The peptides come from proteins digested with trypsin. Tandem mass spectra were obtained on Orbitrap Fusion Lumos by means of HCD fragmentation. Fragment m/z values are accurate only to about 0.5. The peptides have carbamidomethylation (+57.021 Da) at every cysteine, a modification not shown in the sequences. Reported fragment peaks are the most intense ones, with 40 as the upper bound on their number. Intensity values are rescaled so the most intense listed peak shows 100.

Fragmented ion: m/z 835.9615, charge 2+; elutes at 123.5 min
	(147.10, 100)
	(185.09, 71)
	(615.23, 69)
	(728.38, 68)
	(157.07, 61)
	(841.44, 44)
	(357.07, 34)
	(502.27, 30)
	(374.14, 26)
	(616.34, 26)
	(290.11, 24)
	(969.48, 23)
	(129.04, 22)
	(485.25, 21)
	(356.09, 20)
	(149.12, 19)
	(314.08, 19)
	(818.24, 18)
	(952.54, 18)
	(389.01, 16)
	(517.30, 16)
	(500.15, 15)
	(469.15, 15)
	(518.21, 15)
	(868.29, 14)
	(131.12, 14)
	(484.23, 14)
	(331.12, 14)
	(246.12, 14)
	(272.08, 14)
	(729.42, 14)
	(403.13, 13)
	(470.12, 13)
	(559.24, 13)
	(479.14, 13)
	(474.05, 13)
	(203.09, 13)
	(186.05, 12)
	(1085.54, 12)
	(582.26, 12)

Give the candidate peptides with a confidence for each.
ALECLDQLLLQNIK (confidence 99%)

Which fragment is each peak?
y1+ = 147.10 | b2+ = 185.09 | y5+ = 615.23 | y6+ = 728.38 | a2+ = 157.07 | y7+ = 841.44 | y4+ = 502.27 | y3+ = 374.14 | y5+ isotope = 616.34 | y8+ = 969.48 | y1-H2O+ = 129.04 | y8++ or y4-NH3+ = 485.25 | y3-H2O+ = 356.09 | b3+ = 314.08 | y8-NH3+ = 952.54 | y4-H2O+ = 484.23 | y6+ isotope = 729.42 | a5+ = 559.24 | b4+ = 474.05